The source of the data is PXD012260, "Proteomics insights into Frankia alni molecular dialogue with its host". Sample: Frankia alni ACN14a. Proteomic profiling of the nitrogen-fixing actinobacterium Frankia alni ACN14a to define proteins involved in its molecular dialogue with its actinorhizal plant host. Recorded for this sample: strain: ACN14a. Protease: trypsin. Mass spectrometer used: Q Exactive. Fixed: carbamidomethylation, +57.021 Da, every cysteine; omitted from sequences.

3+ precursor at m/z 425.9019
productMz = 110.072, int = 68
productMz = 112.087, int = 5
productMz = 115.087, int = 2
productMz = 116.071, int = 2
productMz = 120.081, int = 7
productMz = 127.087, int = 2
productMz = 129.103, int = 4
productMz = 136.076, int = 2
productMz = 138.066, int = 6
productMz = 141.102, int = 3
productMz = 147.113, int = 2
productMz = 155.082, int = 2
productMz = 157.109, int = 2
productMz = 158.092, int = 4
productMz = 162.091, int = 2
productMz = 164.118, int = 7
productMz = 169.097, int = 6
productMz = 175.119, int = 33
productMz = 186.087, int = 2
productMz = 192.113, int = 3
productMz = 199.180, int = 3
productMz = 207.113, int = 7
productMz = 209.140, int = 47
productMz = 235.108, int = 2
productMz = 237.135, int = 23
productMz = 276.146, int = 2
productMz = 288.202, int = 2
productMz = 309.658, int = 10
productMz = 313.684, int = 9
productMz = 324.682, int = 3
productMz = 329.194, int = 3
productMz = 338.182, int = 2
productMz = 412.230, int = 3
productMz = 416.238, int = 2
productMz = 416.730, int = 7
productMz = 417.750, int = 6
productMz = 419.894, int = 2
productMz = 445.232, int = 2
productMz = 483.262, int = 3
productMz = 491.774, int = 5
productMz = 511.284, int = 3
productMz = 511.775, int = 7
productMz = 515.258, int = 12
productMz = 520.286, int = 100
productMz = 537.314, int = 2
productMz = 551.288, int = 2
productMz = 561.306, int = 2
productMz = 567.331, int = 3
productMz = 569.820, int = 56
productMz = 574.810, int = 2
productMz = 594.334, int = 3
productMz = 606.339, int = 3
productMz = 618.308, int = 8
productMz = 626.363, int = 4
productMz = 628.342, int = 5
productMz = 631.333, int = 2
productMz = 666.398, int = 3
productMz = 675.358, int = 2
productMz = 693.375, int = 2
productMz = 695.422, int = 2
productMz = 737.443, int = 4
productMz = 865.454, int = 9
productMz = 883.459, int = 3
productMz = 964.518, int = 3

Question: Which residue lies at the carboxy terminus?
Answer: Arginine (R)

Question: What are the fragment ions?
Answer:
175.12 y1
515.26 y4
628.34 y5
491.77 y8(2+)
520.29 y9(2+)
569.82 y10(2+)
237.14 b2
324.68 b6(2+)
157.11 y1-18
158.09 y1-17
483.26 y8-17(2+)
511.28 y9-18(2+)
511.78 y9-17(2+)
561.31 y10-17(2+)
276.15 b3-18
631.33 b6-17
209.14 a2
419.89 parent-18(3+)
127.09 internal GP-28
155.08 internal GP
412.23 internal GPTR
110.07 immonium H
112.09 immonium R-17

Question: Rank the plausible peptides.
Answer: HVGPTRLPQDR
Estimated confidence: secure, 99%
Also possible: n/a

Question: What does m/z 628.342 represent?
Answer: m/z 628.342 corresponds to y5, i.e. the last 5 residues (LPQDR), charge 1+.